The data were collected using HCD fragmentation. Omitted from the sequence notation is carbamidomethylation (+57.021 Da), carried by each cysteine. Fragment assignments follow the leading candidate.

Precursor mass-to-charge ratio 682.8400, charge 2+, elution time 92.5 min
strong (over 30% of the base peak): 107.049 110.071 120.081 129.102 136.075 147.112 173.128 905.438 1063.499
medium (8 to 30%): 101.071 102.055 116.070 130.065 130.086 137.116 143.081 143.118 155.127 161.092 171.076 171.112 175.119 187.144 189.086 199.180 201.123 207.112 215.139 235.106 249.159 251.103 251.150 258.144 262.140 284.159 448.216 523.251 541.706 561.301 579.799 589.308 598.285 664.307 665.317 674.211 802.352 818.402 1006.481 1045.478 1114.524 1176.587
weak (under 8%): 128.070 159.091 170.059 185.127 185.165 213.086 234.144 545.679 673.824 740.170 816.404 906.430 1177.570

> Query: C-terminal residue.
That is lysine (K).

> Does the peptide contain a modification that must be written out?
No, there is none to report.

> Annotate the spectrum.
147.112 -> y1 +K | 262.140 -> y2 +D | 448.216 -> y3 +W | 561.301 -> y4 +I | 818.402 -> y6 +EQ | 905.438 -> y7 +S | 1006.481 -> y8 +T | 1063.499 -> y9 +G | 1176.587 -> y10 +L | 189.086 -> b2 +ST | 129.102 -> y1-H2O | 130.086 -> y1-NH3 | 523.251 -> y9-H2O++ | 171.076 -> b2-H2O | 284.159 -> b3-H2O | 161.092 -> a2 | 673.824 -> precursor-H2O++ | 101.071 -> imm(Q) | 102.055 -> imm(E) | 159.091 -> imm(W)

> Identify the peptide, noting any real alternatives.
STLGTSEQIWDK
How sure: confident

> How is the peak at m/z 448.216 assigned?
The signal at m/z 448.216 corresponds to y3, namely the last 3 residues (WDK), charge 1+.

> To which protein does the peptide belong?
Dehydrogenase/reductase SDR family member 2, mitochondrial (DHRS2, Q13268), residues 129 to 140.

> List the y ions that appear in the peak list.
y1, y2, y3, y4, y6, y7, y8, y9 and y10.

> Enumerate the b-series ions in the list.
b2.